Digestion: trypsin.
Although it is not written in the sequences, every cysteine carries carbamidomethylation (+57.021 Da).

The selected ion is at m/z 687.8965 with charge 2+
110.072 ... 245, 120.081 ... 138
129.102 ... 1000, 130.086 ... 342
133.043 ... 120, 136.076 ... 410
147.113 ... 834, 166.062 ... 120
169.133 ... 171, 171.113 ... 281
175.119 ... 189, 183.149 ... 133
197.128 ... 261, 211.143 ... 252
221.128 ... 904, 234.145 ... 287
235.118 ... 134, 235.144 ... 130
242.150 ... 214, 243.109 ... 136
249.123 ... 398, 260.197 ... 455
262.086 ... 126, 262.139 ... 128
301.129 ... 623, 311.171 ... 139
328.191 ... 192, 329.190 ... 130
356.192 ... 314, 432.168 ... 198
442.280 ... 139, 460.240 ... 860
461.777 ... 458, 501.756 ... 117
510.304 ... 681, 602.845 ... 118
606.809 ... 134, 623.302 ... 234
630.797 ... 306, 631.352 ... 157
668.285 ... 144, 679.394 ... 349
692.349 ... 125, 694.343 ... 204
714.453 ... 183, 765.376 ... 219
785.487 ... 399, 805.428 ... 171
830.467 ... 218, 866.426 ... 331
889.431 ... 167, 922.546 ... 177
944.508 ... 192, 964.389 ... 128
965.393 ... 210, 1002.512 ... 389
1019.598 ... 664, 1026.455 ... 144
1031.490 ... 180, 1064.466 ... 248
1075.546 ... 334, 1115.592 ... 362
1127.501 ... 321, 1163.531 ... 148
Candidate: LGANPHANGGLLLK
Conf.: confident, 99%
PTMs: none
Explained intensity: 42%
Bond coverage: 11 of 13
Measured neutral mass: 1373.778 Da
Order taken from the database: N8-G10
Assignments: imm H 110.072, y1-H2O 129.102, y1-NH3 130.086, y1 147.113, b2 171.113, b3 242.150, int GAN 243.109, y2 260.197, b4 356.192, y9++ 461.777, b11++ 501.756, y10++ 510.304, y12++ 602.845, y13++ 631.352, y7 714.453, y8 785.487, b10 889.431, y9 922.546, b11 1002.512, y10 1019.598, b12 1115.592
Likely also present: TFTCTAAYPESK, 2+, precursor 688.31. Ions: y2 234.145, b2 249.123, y4 460.240, y5 623.302, y6 694.343, y7 765.376, y8 866.426, y9 1026.455, y10 1127.501